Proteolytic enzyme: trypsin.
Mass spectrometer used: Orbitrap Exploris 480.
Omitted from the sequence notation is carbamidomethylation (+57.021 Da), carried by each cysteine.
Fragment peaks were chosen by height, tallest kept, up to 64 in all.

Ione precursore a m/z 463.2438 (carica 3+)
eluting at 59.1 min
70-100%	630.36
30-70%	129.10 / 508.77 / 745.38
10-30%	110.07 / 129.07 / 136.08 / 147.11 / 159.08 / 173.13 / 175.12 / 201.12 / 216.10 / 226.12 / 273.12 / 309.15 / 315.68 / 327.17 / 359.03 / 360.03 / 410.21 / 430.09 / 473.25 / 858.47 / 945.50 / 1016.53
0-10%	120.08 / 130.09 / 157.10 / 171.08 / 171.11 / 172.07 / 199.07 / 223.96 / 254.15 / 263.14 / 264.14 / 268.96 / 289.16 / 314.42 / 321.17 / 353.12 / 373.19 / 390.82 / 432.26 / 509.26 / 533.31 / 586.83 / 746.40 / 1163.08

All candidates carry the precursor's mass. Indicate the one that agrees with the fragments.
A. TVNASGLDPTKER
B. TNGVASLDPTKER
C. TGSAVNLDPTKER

Candidate B, TNGVASLDPTKER.

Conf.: 99%
Peak annotations:
175.12: y1
432.26: y3
533.31: y4
630.36: y5
315.68: y5^2+
745.38: y6
373.19: y6^2+
858.47: y7
945.50: y8
473.25: y8^2+
1016.53: y9
508.77: y9^2+
216.10: b2
273.12: b3
199.07: b2-NH3
129.10: int. GV-CO
157.10: int. GV
159.08: int. AS
171.11: int. VA
172.07: int. NG
173.13: int. SL-CO
201.12: int. SL